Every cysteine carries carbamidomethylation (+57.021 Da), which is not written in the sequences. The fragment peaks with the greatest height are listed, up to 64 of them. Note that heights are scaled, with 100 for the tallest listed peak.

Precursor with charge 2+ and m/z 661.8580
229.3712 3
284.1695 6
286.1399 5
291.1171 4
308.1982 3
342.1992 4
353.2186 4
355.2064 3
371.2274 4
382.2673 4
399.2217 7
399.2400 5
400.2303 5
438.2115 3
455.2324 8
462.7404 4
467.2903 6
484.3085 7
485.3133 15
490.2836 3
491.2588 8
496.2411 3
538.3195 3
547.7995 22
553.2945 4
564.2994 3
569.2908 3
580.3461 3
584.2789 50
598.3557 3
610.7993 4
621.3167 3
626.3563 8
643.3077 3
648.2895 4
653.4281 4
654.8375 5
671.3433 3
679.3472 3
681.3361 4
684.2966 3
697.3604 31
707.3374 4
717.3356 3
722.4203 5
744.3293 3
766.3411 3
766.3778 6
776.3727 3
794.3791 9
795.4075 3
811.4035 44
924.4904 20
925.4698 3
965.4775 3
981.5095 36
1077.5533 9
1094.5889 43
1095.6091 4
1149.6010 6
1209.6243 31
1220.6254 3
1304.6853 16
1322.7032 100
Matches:
- LDIGINIEGNHK (prob. 50%)
- LDIGLNIEGNHK (prob. 50%)
The I/L forms fit the peaks equally well.
Observed mass: 1321.701 Da
Annotated peaks (best match): 284.1695 is y2, 455.2324 is y4, 584.2789 is y5, 697.3604 is y6, 811.4035 is y7, 924.4904 is y8, 462.7404 is y8²⁺, 981.5095 is y9, 491.2588 is y9²⁺, 1094.5889 is y10, 547.7995 is y10²⁺, 1209.6243 is y11, 342.1992 is b3, 399.2217 is b4, 626.3563 is b6, 438.2115 is y4-NH3, 679.3472 is y6-H2O, 794.3791 is y7-NH3, 1077.5533 is y10-NH3, 722.4203 is b7-NH3, 371.2274 is a4, 598.3557 is a6, 1322.7032 is parent, 286.1399 is DIG internal

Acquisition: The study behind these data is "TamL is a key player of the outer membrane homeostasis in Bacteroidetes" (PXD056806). Sampled organism(s): Flavobacterium johnsoniae. The sample: medium: CYE medium. For digestion, trypsin was used. Which instrument? timsTOF Pro.